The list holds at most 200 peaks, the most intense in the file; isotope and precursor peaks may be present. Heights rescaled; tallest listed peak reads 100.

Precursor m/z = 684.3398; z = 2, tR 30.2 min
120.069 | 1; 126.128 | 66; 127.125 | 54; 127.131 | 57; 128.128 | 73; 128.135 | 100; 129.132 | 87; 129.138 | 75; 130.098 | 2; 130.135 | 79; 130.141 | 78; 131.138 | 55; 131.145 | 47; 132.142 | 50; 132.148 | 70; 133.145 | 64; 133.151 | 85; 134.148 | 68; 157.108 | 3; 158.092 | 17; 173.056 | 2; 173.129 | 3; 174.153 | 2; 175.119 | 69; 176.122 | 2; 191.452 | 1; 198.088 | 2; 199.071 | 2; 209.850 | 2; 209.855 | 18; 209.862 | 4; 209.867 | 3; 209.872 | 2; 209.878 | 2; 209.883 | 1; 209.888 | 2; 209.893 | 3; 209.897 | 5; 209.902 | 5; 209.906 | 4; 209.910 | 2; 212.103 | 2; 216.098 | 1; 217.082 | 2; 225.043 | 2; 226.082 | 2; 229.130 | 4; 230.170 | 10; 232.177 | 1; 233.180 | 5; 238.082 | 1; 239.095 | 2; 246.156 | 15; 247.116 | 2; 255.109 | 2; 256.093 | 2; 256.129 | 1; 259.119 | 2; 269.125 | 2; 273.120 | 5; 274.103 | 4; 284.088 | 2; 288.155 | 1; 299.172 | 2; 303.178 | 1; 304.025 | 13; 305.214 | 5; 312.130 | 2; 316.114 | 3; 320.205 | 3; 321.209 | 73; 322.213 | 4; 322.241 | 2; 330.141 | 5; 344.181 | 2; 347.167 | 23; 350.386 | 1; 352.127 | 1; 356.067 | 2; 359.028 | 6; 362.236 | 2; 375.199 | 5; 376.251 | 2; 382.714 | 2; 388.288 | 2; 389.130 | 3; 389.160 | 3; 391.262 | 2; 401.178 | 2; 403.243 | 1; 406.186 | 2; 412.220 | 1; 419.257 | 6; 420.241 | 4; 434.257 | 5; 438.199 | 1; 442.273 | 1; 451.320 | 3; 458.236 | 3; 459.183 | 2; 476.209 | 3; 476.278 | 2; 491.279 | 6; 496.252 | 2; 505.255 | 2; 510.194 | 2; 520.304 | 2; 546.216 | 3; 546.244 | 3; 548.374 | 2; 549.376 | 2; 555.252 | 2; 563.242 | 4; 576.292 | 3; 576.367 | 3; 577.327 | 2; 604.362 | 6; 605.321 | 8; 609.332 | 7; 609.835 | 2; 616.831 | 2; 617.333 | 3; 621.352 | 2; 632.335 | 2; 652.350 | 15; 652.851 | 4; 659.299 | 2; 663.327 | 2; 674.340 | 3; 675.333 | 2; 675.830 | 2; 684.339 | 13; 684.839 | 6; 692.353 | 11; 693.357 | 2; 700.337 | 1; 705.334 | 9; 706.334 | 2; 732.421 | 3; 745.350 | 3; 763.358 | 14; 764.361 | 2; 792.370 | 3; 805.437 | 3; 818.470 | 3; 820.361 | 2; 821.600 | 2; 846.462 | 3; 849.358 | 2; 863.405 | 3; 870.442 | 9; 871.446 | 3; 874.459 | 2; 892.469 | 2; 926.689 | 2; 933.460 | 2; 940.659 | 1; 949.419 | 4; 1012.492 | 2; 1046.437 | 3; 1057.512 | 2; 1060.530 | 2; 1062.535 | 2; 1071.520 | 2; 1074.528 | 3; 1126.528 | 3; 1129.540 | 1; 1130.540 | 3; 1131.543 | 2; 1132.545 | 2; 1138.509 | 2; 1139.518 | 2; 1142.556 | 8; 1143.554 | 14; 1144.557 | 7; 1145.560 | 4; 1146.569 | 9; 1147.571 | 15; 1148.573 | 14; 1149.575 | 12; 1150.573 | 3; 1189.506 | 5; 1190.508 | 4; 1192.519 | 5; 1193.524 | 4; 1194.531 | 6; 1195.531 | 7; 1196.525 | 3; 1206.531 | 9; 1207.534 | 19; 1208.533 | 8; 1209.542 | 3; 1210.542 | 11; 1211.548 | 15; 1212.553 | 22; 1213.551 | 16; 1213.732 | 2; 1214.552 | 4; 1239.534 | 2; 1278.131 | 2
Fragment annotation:
mz,ion
128.135,reporter
129.132,reporter
133.151,reporter
130.135,reporter
130.141,reporter
129.138,reporter
128.128,reporter
132.148,reporter
175.119,y1
134.148,reporter
126.128,reporter
133.145,reporter
127.131,reporter
131.138,reporter
127.125,reporter
132.142,reporter
131.145,reporter
347.167,y3
158.092,y1-NH3
763.358,y7
684.339,prec^2+
692.353,b4
605.321,b3
684.839,prec^2+ isotope
419.257,b1
330.141,y3-NH3
273.120,y2-NH3
305.214,intact tag
563.242,y5
274.103,int GES
949.419,y9
674.340,b4-H2O
745.350,y7-H2O
805.437,b5
476.209,y4
546.216,y5-NH3
157.108,y1-H2O
389.130,int SEGD
391.262,a1
577.327,a3
675.333,prec-H2O^2+
459.183,y4-NH3
874.459,b6-H2O
675.830,prec-H2O^2+ isotope
176.122,y1 isotope
892.469,b6
256.093,int GES-H2O
764.361,y7 isotope
476.278,b2
1060.530,b8-H2O
693.357,b4 isotope
659.299,y6-NH3
288.155,int SLS
First choice: (+304.21)-NGESLSEGDR
Match confidence: 99%
Modifications: a TMTpro tag on the N-terminus
Chemical formula: C48[13C]7H91N15[15N]2O23
Calculated monoisotopic mass: 1366.6649 Da
Error: +0.1 ppm
Observed mass: 1366.665 Da

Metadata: In terms of species, the sample is from Rattus norvegicus. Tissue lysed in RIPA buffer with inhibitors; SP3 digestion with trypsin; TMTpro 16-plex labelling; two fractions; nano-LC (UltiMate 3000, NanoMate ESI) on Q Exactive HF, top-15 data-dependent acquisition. The sample: strain: Wistar (RjHan:WI), male; material: liver; fraction: 2. The digesting enzyme was trypsin. Measured on Q Exactive HF (HCD).